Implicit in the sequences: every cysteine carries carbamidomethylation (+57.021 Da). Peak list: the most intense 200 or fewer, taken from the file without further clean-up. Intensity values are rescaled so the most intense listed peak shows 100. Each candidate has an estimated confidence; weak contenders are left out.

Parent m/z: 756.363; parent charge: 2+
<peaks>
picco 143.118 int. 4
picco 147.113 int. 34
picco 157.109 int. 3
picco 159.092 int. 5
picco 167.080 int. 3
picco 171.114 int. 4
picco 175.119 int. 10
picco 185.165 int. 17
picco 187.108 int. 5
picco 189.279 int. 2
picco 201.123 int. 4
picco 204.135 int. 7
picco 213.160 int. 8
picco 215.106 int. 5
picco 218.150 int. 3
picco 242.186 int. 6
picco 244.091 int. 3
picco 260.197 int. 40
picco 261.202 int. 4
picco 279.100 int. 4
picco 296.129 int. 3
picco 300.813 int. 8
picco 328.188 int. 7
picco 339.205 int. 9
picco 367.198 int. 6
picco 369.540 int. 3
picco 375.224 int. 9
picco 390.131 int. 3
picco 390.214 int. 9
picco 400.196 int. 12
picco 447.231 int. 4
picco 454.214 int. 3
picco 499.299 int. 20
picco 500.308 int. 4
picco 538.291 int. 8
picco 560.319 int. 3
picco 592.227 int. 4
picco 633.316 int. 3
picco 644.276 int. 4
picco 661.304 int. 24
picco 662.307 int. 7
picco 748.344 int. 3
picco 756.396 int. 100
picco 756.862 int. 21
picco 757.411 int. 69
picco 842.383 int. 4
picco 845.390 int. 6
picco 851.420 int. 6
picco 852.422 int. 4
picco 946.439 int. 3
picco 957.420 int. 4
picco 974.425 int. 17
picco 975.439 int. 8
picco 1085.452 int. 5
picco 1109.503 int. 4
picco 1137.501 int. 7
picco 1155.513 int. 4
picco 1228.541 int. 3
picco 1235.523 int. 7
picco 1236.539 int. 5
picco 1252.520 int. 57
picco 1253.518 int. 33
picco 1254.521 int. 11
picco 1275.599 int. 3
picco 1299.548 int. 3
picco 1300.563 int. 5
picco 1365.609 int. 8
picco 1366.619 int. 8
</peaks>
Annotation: y1 at 147.11, y2-H2O at 242.19, QD internal at 244.09, y2 at 260.20, y2 isotope at 261.20, YD internal at 279.10, y3 at 375.22, b3 at 400.20, y4 at 538.29, PSEYD internal at 592.23, b5-NH3 at 644.28, b5 at 661.30, b5 isotope at 662.31, b7 at 845.39, y7 at 851.42, y7 isotope at 852.42, a8 at 946.44, b8-NH3 at 957.42, b8 at 974.43, a9 at 1109.50, b9 at 1137.50, b10 at 1252.52, b10 isotope at 1253.52, b10 2nd isotope at 1254.52, b11 at 1365.61, b11 isotope at 1366.62
Plausible peptides: {"RQDFNPSEYDLK": "99%"}
Chemical formula: C66H98N18O23; Monoisotopic mass: 1510.7052 Da; Explained intensity: 45%; Cleavages seen: 7 of 11; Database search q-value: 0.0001; Protein match: Tether containing UBX domain for GLUT4 (Aspscr1, A6HLH6); Position in protein: 42-53; Taxon: Rattus norvegicus; Neutral mass: 1510.711 Da

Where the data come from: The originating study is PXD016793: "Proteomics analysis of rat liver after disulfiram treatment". The sample is from Rattus norvegicus. The sample: strain: Sprague-Dawley; material: liver; treatment: disulfiram; dose: 100 mg/kg body weight; medium: standard diet; time: 12 weeks. Proteolysis was carried out with trypsin. Data were collected with HCD fragmentation on Q Exactive.